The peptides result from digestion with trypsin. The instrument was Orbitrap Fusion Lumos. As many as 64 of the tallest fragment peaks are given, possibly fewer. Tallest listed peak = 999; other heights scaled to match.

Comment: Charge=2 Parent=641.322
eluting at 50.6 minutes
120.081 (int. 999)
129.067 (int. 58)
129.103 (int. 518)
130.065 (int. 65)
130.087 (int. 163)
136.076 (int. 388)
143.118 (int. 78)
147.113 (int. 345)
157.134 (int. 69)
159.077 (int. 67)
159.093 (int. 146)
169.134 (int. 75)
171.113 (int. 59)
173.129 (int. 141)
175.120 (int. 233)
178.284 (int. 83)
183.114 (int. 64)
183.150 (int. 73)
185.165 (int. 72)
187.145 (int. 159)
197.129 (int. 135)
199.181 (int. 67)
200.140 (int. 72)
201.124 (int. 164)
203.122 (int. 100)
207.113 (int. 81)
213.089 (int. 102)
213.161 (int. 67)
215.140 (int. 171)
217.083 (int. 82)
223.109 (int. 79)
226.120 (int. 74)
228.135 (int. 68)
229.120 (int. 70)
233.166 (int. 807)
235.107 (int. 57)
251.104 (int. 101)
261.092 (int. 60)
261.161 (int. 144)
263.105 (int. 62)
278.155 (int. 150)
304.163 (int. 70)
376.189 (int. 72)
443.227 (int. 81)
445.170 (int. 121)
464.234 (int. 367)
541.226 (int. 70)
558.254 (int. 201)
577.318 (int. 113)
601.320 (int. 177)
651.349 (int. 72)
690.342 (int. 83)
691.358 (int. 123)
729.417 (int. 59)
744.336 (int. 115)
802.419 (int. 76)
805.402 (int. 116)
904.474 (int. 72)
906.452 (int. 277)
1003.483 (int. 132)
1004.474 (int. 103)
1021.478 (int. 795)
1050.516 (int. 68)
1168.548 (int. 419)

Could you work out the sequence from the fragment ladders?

A precursor at m/z 641.322 with charge 2+ means a neutral mass of 1280.629 Da.

y ions: C-terminus first, starting mass water plus a proton (19.018):
y1 147.113: +128.095 = K
y2 278.155: +131.042 = M
y3 464.234: +186.079 = W
y4 577.318: +113.084 = L/I
y5 691.358: +114.040 = N
y6 805.402: +114.044 = N
y7 906.452: +101.050 = T
y8 1021.478: +115.026 = a mass that would fit D
y9 1168.548: +147.070 = F
Between the last y ion and the whole peptide (MH+): 113.09 = L/I

b ions: N-terminus first, starting mass one proton (1.007):
b2 261.161: +260.154 = a gap, perhaps F + L/I
b3 376.189: +115.028 = a mass that would fit D

Result: LF[gap 115.028]TNNLWMK, incomplete where a mass is shown. Read L as L or I.

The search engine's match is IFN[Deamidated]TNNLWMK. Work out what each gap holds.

Gap 115.028 -> N[Deamidated] (115.027)
The whole peptide comes to 1280.622 Da, against 1280.629 measured.

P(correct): 99%
Fragment ions:
120.081 → immonium F
233.166 → a2
1021.478 → y8
129.103 → y1-H2O
1168.548 → y9
464.234 → y3
147.113 → y1
906.452 → y7
130.087 → y1-NH3
278.155 → y2
159.093 → immonium W
261.161 → b2
691.358 → y5
445.170 → N[Deamidated]TNN internal
805.402 → y6
577.318 → y4
217.083 → N[Deamidated]T internal
443.227 → TNNL internal
200.140 → NL-CO internal
376.189 → b3
228.135 → NL internal
263.105 → FN[Deamidated] internal
235.107 → FN[Deamidated]-CO internal